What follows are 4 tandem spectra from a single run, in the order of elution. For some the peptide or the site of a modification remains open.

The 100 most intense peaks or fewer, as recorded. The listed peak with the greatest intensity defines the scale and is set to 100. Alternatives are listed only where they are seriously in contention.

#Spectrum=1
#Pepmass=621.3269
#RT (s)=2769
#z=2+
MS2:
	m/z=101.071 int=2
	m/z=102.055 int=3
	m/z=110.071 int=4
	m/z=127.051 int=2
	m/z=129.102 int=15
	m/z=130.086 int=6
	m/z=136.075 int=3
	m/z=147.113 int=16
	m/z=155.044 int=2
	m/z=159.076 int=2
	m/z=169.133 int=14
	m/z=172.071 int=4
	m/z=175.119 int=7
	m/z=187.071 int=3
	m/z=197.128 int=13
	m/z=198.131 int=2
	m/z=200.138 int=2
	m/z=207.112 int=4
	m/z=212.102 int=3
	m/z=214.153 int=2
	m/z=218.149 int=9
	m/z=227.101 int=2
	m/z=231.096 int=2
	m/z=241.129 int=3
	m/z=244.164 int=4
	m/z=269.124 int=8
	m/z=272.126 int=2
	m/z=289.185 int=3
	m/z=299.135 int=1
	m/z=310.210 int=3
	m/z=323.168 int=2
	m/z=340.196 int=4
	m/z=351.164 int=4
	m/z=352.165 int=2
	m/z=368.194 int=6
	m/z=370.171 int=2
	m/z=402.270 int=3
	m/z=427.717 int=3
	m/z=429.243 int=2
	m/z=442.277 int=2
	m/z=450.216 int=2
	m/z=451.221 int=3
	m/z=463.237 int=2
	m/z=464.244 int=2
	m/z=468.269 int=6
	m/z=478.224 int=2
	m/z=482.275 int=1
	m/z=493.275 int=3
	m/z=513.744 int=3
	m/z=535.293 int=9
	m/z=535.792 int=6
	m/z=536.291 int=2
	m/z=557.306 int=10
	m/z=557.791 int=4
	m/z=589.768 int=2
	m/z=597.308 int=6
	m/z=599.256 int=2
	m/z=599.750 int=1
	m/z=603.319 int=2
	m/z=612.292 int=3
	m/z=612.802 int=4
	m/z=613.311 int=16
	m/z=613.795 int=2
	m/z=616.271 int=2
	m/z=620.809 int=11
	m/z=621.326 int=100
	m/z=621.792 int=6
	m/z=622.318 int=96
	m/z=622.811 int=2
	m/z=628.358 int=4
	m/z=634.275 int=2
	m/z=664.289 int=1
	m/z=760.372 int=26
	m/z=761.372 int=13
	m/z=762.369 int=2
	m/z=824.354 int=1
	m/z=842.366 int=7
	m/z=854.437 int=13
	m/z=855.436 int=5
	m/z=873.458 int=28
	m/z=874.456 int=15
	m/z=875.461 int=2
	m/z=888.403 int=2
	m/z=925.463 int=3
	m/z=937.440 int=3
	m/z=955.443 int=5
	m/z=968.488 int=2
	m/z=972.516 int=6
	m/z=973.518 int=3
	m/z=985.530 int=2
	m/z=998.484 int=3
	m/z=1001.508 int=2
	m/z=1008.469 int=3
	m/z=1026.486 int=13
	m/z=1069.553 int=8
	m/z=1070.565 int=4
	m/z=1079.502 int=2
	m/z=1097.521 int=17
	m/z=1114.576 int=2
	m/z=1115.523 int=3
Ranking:
1. GNPVIYEGHVR via the M+1 peak	99%
Calculated mass: 1239.6360 Da
Backbone bonds with an ion: 7 of 10
Measured neutral mass: 1240.639 Da (M+1 peak)
Explained peaks:
Imm-E: 102.055
Imm-H: 110.071
Imm-Y: 136.075
b_2-NH3: 155.044
b_2: 172.071
y_1: 175.119
a_3: 241.129
b_3: 269.124
int PVI: 310.210
a_4: 340.196
b_4-NH3: 351.164
b_4-NH3 M+1: 352.165
b_4: 368.194
b_5-NH3: 464.244
y_4: 468.269
y_9^2: 535.293
y_9^2 M+1: 535.792
y_9^2 M+2: 536.291
y_5: 597.308
y_6: 760.372
y_6 M+1: 761.372
y_6 M+2: 762.369
y_7: 873.458
y_7 M+1: 874.456
y_7 M+2: 875.461
y_8: 972.516
y_8 M+1: 973.518

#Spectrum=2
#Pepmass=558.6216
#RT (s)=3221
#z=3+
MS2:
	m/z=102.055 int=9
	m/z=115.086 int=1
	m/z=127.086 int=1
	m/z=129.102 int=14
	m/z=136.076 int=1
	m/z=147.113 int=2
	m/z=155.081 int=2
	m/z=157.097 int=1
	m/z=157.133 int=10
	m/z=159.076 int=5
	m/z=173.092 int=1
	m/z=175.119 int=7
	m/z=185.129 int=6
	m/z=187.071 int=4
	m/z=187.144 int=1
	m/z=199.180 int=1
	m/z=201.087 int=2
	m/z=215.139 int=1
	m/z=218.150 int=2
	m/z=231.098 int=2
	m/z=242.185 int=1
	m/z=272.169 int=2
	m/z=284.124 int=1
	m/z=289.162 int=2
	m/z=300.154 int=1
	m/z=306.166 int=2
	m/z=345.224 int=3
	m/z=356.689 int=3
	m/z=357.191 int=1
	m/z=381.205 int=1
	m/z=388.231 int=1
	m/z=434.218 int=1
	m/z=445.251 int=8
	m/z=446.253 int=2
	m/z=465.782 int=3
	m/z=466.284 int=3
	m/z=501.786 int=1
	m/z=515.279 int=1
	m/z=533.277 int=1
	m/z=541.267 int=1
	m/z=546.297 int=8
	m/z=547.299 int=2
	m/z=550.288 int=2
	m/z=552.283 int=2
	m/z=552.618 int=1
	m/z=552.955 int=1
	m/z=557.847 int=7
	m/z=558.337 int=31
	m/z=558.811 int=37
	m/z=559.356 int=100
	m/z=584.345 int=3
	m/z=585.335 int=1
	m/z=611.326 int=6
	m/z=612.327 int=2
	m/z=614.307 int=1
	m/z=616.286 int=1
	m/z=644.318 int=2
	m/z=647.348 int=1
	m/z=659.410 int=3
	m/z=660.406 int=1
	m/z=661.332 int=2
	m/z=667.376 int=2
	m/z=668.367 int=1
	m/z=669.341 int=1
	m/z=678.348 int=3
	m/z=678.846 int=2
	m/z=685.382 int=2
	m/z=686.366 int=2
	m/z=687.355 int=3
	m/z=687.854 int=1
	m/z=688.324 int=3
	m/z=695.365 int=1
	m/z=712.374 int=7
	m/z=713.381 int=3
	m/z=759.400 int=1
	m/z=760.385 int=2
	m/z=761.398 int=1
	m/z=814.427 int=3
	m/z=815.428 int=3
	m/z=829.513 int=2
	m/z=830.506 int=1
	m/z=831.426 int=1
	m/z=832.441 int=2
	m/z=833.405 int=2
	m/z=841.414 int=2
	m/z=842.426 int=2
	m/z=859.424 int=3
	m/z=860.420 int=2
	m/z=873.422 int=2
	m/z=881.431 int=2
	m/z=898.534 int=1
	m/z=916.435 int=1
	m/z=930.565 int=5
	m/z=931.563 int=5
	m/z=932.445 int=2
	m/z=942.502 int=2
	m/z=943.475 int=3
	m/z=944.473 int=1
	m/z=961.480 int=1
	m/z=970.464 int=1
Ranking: not identified
Measured neutral mass: 1672.843 Da

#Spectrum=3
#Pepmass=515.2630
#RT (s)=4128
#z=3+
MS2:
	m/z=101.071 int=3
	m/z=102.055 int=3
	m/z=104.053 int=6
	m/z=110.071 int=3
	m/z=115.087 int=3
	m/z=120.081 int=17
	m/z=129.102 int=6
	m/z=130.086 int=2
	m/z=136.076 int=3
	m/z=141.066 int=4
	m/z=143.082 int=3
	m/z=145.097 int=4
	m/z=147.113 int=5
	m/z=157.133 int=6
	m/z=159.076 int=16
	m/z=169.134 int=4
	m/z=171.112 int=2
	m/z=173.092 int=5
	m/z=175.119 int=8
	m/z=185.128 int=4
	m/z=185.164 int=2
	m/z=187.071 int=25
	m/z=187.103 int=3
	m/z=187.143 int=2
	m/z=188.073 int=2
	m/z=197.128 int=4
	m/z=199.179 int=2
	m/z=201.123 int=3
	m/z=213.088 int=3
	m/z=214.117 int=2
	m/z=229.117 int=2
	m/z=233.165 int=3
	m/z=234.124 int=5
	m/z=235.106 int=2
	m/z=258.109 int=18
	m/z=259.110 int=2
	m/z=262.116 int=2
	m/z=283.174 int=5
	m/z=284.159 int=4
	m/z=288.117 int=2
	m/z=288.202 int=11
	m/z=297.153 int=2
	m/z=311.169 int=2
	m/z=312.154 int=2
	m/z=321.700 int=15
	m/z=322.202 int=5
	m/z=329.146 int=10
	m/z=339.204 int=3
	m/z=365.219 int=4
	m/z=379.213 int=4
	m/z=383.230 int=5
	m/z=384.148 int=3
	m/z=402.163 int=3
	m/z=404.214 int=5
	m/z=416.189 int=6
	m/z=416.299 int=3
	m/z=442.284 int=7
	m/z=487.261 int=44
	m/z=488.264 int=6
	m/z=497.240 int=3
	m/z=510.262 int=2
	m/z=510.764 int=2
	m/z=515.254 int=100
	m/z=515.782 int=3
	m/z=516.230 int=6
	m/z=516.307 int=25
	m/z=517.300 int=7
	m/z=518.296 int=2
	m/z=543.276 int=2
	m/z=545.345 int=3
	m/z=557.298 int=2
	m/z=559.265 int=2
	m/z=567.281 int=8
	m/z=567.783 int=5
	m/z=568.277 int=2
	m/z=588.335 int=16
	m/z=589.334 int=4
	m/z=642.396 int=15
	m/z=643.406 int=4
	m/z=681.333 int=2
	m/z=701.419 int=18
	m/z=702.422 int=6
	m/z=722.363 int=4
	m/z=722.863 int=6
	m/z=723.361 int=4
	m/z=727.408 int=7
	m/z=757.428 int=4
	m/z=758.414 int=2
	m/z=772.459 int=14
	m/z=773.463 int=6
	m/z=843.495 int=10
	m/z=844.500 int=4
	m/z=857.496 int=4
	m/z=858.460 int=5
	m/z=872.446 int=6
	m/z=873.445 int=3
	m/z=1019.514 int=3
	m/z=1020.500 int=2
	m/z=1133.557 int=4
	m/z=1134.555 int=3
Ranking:
1. VN(-nh3)TINFDDPEKIR	25%
2. something unlisted	75%
Measured neutral mass: 1542.767 Da
Explained peaks:
Imm-E: 102.055
Imm-F: 120.081
y_1: 175.119
y_2: 288.202
int N(-nh3)TI: 312.154
y_5^2: 321.700
y_5^2 M+1: 322.202
y_6^2: 379.213
y_3: 416.299
y_8^2: 510.262
y_8^2 M+1: 510.764
y_4: 545.345
y_9^2: 567.281
y_9^2 M+1: 567.783
y_5: 642.396
y_12^2: 722.863
y_12^2 M+1: 723.361
y_6: 757.428
y_7: 872.446
y_7 M+1: 873.445
y_8: 1019.514
y_9: 1133.557
y_9 M+1: 1134.555

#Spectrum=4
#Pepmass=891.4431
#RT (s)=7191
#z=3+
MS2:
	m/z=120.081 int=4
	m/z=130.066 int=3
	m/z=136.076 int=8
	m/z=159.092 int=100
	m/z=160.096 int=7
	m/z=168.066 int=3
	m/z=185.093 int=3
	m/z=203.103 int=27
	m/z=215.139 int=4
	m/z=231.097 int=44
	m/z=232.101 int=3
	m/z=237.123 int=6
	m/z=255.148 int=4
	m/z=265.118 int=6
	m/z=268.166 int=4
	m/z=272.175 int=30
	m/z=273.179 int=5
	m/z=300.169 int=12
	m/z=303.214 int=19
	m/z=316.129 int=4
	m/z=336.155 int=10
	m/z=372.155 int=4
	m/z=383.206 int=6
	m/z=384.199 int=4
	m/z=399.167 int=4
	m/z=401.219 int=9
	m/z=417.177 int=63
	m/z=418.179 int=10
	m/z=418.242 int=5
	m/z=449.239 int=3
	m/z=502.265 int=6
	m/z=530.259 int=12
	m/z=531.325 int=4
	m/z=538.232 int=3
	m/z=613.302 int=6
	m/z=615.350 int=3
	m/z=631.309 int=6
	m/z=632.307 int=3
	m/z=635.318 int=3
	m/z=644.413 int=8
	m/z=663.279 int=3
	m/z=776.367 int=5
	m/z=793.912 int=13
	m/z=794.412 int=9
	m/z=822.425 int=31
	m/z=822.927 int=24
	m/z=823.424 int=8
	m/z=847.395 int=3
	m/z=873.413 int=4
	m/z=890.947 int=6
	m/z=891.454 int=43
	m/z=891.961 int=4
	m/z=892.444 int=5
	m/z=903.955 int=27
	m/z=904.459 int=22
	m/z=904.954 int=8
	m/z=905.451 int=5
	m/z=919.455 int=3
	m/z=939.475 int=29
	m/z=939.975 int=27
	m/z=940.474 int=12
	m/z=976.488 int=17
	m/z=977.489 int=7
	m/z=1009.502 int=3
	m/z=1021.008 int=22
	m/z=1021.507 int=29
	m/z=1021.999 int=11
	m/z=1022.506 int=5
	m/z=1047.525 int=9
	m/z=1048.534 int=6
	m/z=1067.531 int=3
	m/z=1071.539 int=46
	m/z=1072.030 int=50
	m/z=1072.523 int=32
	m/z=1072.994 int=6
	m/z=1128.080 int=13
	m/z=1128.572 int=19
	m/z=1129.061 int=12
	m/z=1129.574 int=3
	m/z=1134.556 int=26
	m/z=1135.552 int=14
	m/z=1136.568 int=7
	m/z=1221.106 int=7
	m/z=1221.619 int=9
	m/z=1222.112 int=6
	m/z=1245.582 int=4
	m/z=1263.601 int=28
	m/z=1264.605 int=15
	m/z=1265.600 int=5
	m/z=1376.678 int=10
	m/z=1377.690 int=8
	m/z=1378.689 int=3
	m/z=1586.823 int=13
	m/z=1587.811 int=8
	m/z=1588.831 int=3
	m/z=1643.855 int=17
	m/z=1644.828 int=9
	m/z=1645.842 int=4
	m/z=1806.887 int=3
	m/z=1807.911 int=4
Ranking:
1. TEWITYAYGPLLESAGC(cam)DLIDRK via the M+1 peak	99%
Calculated mass: 2670.3000 Da
Backbone bonds with an ion: 17 of 22
Measured neutral mass: 2671.307 Da (M+1 peak)
Explained peaks:
Imm-Y: 136.076
Imm-W: 159.092
Imm-W M+1: 160.096
a_2: 203.103
int IT: 215.139
b_2: 231.097
b_2 M+1: 232.101
int TY-CO: 237.123
int TY: 265.118
int GPL: 268.166
int WI-CO: 272.175
int WI-CO M+1: 273.179
int WI: 300.169
y_2: 303.214
int EW: 316.129
int TYA: 336.155
b_3-H2O: 399.167
y_3-NH3: 401.219
b_3: 417.177
b_3 M+1: 418.179
y_3: 418.242
int ITYA: 449.239
a_4: 502.265
b_4: 530.259
y_4: 531.325
b_5-H2O: 613.302
b_5: 631.309
b_5 M+1: 632.307
y_5: 644.413
b_6-H2O: 776.367
y_14^2: 793.912
y_14^2 M+1: 794.412
y_15^2: 822.425
y_15^2 M+1: 822.927
y_15^2 M+2: 823.424
b_7-H2O: 847.395
y_16^2: 903.955
y_16^2 M+1: 904.459
y_16^2 M+2: 904.954
y_16^2 M+3: 905.451
y_17^2: 939.475
y_17^2 M+1: 939.975
y_17^2 M+2: 940.474
y_8: 976.488
y_8 M+1: 977.489
y_18^2: 1021.008
y_18^2 M+1: 1021.507
y_9: 1047.525
y_9 M+1: 1048.534
y_19^2: 1071.539
y_20^2: 1128.080
y_20^2 M+1: 1128.572
y_10: 1134.556
y_10 M+1: 1135.552
y_21^2: 1221.106
y_11-H2O: 1245.582
y_11: 1263.601
y_11 M+1: 1264.605
y_11 M+2: 1265.600
y_12: 1376.678
y_12 M+1: 1377.690
y_12 M+2: 1378.689
y_14: 1586.823
y_15: 1643.855
y_16: 1806.887

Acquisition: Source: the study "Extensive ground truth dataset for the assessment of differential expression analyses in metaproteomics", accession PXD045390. The protease here was trypsin. The measurements used Orbitrap Exploris 480 as the mass spectrometer and HCD for fragmentation.